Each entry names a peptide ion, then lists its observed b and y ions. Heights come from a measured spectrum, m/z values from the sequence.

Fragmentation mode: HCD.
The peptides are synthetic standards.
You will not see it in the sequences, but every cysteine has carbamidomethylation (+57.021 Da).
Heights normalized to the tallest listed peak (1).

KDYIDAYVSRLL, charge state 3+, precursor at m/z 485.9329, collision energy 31
132.102  0.05 = y1
244.129  0.07 = b2
245.186  0.04 = y2
294.197  0.03 = y5^2+
318.155  0.01 = b5^2+
375.729  0.02 = y6^2+
401.287  0.06 = y3
407.193  0.07 = b3
488.319  1.00 = y4
520.277  0.08 = b4
587.388  0.83 = y5
606.306  0.02 = b10^2+
635.304  0.22 = b5
706.341  0.36 = b6
750.451  0.20 = y6
821.488  0.05 = y7
869.404  0.19 = b7

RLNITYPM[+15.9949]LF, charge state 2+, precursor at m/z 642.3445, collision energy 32
166.086  0.27 = y1
279.170  0.12 = y2
381.219  0.03 = b6^2+
384.235  0.02 = b3
426.206  0.03 = y3
429.745  0.08 = b7^2+
497.319  0.06 = b4
503.263  0.02 = b8^2+
523.258  0.19 = y4
559.805  0.02 = b9^2+
598.367  0.18 = b5
686.322  0.02 = y5
761.430  1.00 = b6
1005.519  0.34 = b8
1118.603  0.04 = b9

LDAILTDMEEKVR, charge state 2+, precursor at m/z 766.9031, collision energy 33
175.119  0.35 = y1
229.118  0.73 = b2
274.187  0.11 = y2
300.155  1.00 = b3
402.282  0.09 = y3
413.239  0.19 = b4
504.245  0.06 = y8^2+
531.325  0.08 = y4
560.787  0.14 = y9^2+
617.329  0.05 = y10^2+
652.848  0.07 = y11^2+
660.367  0.11 = y5
710.361  0.06 = y12^2+
791.408  0.22 = y6
906.435  0.26 = y7
1007.483  0.61 = y8
1120.567  0.62 = y9
1233.651  0.09 = y10
1304.688  0.07 = y11

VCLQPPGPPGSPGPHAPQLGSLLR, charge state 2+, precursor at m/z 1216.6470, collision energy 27
175.119  0.03 = y1
260.106  0.06 = b2
373.190  0.04 = b3
501.249  0.05 = b4
545.341  0.02 = y5
598.302  0.01 = b5
752.376  0.03 = b7
840.963  0.05 = y17^2+
849.429  0.01 = b8
869.473  0.09 = y18^2+
883.536  0.11 = y8
918.000  0.02 = y19^2+
954.573  0.04 = y9
966.526  1.00 = y20^2+
1087.097  0.02 = y22^2+
1090.535  0.03 = b11
1342.759  0.07 = y13
1478.721  0.01 = b15
1549.758  0.04 = b16
1583.865  0.01 = y16
1680.918  0.03 = y17
1834.992  0.04 = y19
1932.045  0.05 = y20

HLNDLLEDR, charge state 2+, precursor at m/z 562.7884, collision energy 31
175.119  0.28 = y1
251.150  0.81 = b2
290.146  0.22 = y2
365.193  0.03 = b3
419.188  0.05 = y3
480.220  0.12 = b4
532.273  0.09 = y4
593.304  0.06 = b5
645.357  0.26 = y5
706.388  0.04 = b6
760.384  0.13 = y6
835.431  0.05 = b7
874.427  1.00 = y7
950.458  0.05 = b8
987.511  0.51 = y8

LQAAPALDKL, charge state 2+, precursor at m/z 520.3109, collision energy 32
132.102  0.02 = y1
242.150  0.84 = b2
260.197  0.21 = y2
313.187  0.48 = b3
328.703  0.18 = y6^2+
364.221  0.01 = y7^2+
375.224  0.22 = y3
384.224  0.07 = b4
454.764  0.20 = b9^2+
463.769  0.02 = y9^2+
488.308  0.15 = y4
552.314  0.02 = b6
559.345  0.07 = y5
656.398  1.00 = y6
727.435  0.26 = y7
798.472  0.76 = y8
908.520  0.01 = b9
926.531  0.05 = y9

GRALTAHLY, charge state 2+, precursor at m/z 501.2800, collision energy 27
182.081  0.03 = y1
295.165  0.12 = y2
354.201  1.00 = b7^2+
410.743  0.46 = b8^2+
432.224  0.03 = y3
499.299  0.01 = b5
570.336  0.21 = b6
707.395  0.26 = b7

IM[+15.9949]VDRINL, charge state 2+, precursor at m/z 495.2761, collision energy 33
132.102  0.04 = y1
246.145  0.04 = y2
261.127  0.17 = b2
316.165  0.03 = b5^2+
360.195  0.01 = b3
372.707  0.01 = b6^2+
429.729  0.03 = b7^2+
438.734  0.03 = y7^2+
515.330  0.11 = y4
630.357  0.26 = y5
729.425  1.00 = y6
744.407  0.03 = b6
858.450  0.05 = b7
876.461  0.36 = y7

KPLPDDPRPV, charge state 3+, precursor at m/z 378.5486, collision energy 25
118.086  0.02 = y1
215.139  0.08 = y2
226.155  0.25 = b2
234.650  0.38 = y4^2+
276.163  0.03 = b5^2+
292.164  0.04 = y5^2+
333.676  0.04 = b6^2+
339.239  0.39 = b3
371.240  0.11 = y3
398.203  0.06 = y7^2+
436.292  0.03 = b4
454.745  0.02 = y8^2+
460.253  0.05 = b8^2+
468.293  1.00 = y4
551.319  0.27 = b5
583.320  0.06 = y5
666.346  0.14 = b6
698.347  0.02 = y6

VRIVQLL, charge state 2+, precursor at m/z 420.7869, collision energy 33
132.102  0.39 = y1
234.668  0.01 = b4^2+
245.186  0.11 = y2
256.177  0.09 = b2
298.698  0.06 = b5^2+
355.240  0.03 = b6^2+
369.261  0.10 = b3
468.329  0.43 = b4
596.388  1.00 = b5
709.472  0.23 = b6